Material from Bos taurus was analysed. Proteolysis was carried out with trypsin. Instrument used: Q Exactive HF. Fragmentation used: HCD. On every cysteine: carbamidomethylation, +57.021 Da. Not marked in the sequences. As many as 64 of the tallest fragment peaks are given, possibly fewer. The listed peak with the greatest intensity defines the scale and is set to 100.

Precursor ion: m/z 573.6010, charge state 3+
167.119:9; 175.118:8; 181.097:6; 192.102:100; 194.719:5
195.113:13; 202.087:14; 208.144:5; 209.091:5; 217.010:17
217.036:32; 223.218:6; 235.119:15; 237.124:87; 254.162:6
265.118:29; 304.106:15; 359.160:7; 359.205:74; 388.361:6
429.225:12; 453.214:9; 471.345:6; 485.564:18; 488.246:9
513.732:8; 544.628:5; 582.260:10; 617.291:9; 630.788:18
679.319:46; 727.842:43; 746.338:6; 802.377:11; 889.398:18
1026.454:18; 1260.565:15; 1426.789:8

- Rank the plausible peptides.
  YTPPPHHSGQEEPRS (0.99)

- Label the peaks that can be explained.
  237.124 is a2, 359.205 is y3, 679.319 is y12(2+), 727.842 is y13(2+), 265.118 is b2, 630.788 is y11(2+), 1026.454 is y9, 485.564 is y13(3+), 889.398 is y8, 235.119 is internal PH, 1260.565 is y11, 195.113 is internal PP, 429.225 is internal PPPH, 802.377 is y7, 582.260 is y10(2+), 488.246 is y4, 617.291 is y5, 167.119 is internal PP-CO, 453.214 is y12(3+), 513.732 is y9(2+), 254.162 is internal PR